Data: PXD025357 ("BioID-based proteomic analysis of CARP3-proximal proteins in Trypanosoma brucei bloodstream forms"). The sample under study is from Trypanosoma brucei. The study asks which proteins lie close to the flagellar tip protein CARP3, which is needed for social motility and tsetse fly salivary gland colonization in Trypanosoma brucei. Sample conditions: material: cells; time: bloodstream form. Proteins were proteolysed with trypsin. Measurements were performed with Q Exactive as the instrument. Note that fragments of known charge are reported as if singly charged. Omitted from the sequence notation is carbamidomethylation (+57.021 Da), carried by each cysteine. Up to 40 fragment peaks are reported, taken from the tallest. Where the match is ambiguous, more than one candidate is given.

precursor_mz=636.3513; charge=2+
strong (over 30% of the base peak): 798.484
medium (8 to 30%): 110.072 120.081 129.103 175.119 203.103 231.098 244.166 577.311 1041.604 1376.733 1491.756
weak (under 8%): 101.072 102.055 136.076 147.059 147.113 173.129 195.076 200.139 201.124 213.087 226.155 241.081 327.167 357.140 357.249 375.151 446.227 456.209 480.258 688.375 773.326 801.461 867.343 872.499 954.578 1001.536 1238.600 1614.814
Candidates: {"TESGVPLNVVTR": 0.90}
Modified residues: none
Formula: C54H94N16O19
Calculated mass: 1270.6881 Da
Mass error: -0.1 ppm
Intensity explained: 53%
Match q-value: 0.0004
Protein: Metal-binding domain-containing protein (TB927.1.750, Q4GZE3)
Location: 927-938
Protein's organism: Trypanosoma brucei
Residues the ladder does not order: T1-E2, P6-T11
Peak labels:
imm. E 102.055
int(VT-CO) 173.129
y1 175.119
int(VT) 201.124
a2 203.103
b2-H2O 213.087
b2 231.098
b4-H2O 357.140
b4 375.151
b5-H2O 456.209
y11-NH3^2+ 577.311
y7 798.484
y9 954.578
y10 1041.604